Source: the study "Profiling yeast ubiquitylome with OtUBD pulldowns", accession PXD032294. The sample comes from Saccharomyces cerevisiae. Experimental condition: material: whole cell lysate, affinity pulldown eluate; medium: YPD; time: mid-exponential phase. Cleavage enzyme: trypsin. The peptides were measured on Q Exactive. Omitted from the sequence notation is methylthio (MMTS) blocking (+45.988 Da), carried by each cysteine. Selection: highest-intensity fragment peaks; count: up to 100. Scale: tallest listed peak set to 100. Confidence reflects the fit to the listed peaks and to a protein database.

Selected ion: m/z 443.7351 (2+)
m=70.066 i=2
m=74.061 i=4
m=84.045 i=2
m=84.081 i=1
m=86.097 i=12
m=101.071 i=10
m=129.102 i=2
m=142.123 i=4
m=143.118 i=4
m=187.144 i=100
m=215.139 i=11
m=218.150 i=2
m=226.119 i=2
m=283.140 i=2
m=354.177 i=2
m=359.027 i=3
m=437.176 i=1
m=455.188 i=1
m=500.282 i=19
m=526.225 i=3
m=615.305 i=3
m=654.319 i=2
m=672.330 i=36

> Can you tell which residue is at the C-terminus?
Lysine (K)

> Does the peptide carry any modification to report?
No, none.

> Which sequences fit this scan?
1. TIGDGPQAK [confident]

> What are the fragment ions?
70.066 = Imm-P | 74.061 = a1 | 84.045 = Imm-Q-17 | 84.081 = Imm-K-17 | 86.097 = Imm-L/I | 101.071 = Imm-Q | 129.102 = y1-18 | 187.144 = a2 | 215.139 = b2 | 218.150 = y2 | 226.119 = internal PQ | 283.140 = internal GPQ | 354.177 = internal GPQA | 500.282 = y5 | 615.305 = y6 | 654.319 = y7-18 | 672.330 = y7

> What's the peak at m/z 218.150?
The identity of the m/z 218.150 peak is y2: the last 2 residues (AK), charge 1+.

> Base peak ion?
m/z 187.144 represents a2, namely the first 2 residues (TI), charge 1+, minus CO.